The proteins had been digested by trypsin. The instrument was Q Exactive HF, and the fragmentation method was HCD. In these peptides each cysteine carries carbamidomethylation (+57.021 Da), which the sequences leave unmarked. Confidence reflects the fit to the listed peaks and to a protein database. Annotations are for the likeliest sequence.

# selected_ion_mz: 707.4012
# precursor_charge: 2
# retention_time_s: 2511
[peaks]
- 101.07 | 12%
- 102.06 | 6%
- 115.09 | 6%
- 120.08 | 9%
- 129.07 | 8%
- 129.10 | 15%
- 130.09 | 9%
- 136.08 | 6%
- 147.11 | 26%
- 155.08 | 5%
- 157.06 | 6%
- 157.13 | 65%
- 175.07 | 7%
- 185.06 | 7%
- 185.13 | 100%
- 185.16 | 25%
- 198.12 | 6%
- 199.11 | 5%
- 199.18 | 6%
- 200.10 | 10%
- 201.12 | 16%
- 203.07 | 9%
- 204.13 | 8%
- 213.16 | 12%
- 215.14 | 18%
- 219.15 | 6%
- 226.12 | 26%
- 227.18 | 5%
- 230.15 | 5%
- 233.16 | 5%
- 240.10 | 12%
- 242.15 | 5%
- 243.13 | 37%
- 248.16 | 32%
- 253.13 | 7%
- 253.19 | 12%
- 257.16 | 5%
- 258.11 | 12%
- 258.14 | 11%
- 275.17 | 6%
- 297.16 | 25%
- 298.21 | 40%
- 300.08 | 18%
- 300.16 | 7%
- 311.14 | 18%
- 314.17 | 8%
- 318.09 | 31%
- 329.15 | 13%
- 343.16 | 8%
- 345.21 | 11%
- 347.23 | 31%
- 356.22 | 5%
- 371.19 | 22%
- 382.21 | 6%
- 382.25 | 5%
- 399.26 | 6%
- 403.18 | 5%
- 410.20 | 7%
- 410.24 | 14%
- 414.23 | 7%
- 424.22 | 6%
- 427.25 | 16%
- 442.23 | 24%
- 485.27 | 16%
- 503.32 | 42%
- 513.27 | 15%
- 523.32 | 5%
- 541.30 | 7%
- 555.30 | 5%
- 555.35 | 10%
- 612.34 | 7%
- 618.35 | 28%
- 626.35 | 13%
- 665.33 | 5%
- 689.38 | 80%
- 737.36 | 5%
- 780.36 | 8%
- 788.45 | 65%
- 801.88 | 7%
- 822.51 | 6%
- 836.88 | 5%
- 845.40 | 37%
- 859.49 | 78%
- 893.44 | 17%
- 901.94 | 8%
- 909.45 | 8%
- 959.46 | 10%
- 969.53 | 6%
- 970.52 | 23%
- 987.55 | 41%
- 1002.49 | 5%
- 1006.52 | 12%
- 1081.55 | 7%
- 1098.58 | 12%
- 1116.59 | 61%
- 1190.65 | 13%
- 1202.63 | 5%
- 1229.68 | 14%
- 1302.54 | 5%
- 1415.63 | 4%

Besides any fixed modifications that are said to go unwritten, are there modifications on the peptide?
No, there is none to report.

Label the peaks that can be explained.
y1 147.11 | y2 248.16 | y3 347.23 | y5 503.32 | y6 618.35 | y7 689.38 | y8 788.45 | y9 859.49 | y10 987.55 | y11 1116.59 | y12 1229.68 | b2 185.13 | b3 298.21 | b4 427.25 | b6 626.35 | y1-18 129.10 | y1-17 130.09 | y2-18 230.15 | y10-18 969.53 | y10-17 970.52 | y10-18^2 485.27 | y11-18 1098.58 | a2 157.13 | a4 399.26 | internal LI-28 199.18 | internal QA 200.10 | internal VT 201.12 | internal IE-28 215.14 | internal LI 227.18 | internal EQ-18 240.10 | internal AVA 242.15 | internal IE 243.13 | internal EQ 258.11 | internal EQA-18 311.14 | internal EQA 329.15 | internal VADG 343.16 | internal LIE 356.22 | internal IEQ 371.19 | internal IEQA 442.23 | immonium Q 101.07 | immonium E 102.06

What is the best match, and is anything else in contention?
ALIEQAVADGVVTK 0.99

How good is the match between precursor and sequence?
The theoretical m/z is 707.4010, which gives an error of +0.2 ppm.

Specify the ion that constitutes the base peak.
mz=185.13; ion=b2; description=the first 2 residues (AL), charge 1+

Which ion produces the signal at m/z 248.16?
At m/z 248.16: y2, corresponding to the last 2 residues (TK), charge 1+.